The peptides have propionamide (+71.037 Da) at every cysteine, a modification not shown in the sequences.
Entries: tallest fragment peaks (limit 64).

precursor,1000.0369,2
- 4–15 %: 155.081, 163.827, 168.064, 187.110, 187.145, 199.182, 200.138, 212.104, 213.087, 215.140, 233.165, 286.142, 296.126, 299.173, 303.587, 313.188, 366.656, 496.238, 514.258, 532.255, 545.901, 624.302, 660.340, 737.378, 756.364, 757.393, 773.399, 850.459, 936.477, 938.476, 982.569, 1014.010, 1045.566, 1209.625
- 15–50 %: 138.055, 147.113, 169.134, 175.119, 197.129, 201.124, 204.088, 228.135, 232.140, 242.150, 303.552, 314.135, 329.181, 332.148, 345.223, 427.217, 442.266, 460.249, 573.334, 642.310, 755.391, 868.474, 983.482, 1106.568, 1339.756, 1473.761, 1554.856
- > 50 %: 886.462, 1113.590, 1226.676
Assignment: ETTISQLLINPTDLDIGR [99%]
Mods: none; Molecular formula: C86H147N23O31; Matched intensity: 70%; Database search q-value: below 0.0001; Order not fixed by the main ion series: E1-T3, I9-N10, P11-D13
Matched peaks: 175.119 y1 | 187.145 int(TI-CO) | 197.129 int(TI-H2O) | 200.138 int(IN-CO) | 201.124 int(IS) | 212.104 int(NP) | 213.087 b2-H2O | 215.140 int(TI) | 228.135 int(IN) | 232.140 y2 | 242.150 int(QL) | 286.142 int(DIG) | 314.135 b3-H2O | 329.181 int(ISQ) | 332.148 b3 | 345.223 y3 | 427.217 b4-H2O | 442.266 int(ISQL) | 460.249 y4 | 514.258 b5-H2O | 532.255 b5 | 573.334 y5 | 642.310 b6-H2O | 755.391 b7-H2O | 756.364 b7-NH3 | 773.399 b7 | 868.474 b8-H2O | 886.462 y8 | 983.482 y9-NH3 | 1113.590 y10 | 1209.625 y11-NH3 | 1226.676 y11 | 1339.756 y12 | 1554.856 y14

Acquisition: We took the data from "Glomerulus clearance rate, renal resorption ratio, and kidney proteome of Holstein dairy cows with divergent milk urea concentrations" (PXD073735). Origin (species): Bos taurus. Recorded for this sample: strain: German Holstein; material: kidney cortex and medulla; medium: total mixed ration, 15% crude protein. Digested with trypsin. Instrument | Q Exactive HF.